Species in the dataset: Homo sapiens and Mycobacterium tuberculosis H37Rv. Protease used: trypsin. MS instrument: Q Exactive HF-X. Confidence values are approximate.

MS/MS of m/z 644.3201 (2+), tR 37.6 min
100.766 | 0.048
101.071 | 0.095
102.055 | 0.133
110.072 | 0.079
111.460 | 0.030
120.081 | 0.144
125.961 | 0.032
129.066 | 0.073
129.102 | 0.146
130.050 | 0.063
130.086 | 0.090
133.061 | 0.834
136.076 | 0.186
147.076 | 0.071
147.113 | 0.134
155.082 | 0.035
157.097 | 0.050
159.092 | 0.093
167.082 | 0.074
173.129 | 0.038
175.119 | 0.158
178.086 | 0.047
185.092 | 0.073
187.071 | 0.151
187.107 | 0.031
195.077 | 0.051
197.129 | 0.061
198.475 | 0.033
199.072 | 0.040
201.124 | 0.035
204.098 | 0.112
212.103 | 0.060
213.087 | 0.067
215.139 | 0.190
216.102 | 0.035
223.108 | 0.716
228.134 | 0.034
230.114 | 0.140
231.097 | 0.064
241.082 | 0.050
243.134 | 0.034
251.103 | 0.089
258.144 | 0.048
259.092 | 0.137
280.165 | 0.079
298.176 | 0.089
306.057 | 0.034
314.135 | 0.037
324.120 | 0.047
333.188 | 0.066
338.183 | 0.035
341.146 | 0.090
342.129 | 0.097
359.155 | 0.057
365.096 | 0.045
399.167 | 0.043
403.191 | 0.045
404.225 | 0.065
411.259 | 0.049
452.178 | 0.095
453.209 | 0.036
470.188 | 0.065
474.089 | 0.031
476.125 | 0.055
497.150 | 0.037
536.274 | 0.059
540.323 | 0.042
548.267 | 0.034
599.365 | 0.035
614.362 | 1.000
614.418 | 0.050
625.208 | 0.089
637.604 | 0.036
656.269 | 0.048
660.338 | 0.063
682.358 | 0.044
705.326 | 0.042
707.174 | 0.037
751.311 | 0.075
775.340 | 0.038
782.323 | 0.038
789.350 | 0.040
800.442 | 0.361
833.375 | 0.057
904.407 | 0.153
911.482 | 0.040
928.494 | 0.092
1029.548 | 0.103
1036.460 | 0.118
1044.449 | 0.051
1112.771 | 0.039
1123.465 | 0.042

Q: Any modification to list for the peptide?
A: No modifications to list.

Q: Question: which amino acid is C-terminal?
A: Arginine, symbol R.

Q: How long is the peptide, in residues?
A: Residues: 11.

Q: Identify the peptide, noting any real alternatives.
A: EETQWPLAGTR
Confidence: 0.99
Alternatives: n/a

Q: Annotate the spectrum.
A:
mz,ion
614.36,y6
800.44,y7
175.12,y1
230.11,AGT internal
259.09,b2
102.06,a1
1029.55,y9
342.13,b3-H2O
101.07,imm(Q)
159.09,imm(W)
928.49,y8
341.15,ETQ-H2O internal
333.19,y3
404.23,y4
470.19,b4-H2O
231.10,a2
212.10,AGT-H2O internal
359.16,ETQ internal
241.08,b2-H2O
656.27,b5-H2O
911.48,y8-NH3

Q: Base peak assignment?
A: The ion observed at m/z 614.362 is y6. It represents the last 6 residues (PLAGTR), charge 1+.